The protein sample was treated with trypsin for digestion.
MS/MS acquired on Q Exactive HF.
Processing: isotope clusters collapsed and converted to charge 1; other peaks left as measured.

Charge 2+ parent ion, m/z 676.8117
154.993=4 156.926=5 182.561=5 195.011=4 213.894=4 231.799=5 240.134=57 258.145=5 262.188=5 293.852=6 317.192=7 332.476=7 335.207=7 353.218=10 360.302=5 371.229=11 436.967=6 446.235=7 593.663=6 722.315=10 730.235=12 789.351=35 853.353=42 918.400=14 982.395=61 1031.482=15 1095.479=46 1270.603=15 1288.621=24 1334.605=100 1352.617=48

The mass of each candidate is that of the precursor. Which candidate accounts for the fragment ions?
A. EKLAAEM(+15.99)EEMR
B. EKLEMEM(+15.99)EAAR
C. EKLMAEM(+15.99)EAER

Option B.

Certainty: good, 95%
Other candidates: EKLEM(+15.99)EMEAAR (speculative, 5%)
Peak labels (top candidate):
| m/z | ion |
|---|---|
| 317.192 | y3 |
| 446.235 | y4 |
| 722.315 | y6 |
| 853.353 | y7 |
| 982.395 | y8 |
| 1095.479 | y9 |
| 258.145 | b2 |
| 371.229 | b3 |
| 789.351 | y7-CH4SO |
| 918.400 | y8-CH4SO |
| 1031.482 | y9-CH4SO |
| 240.134 | b2-H2O |
| 353.218 | b3-H2O |
| 1352.617 | precursor |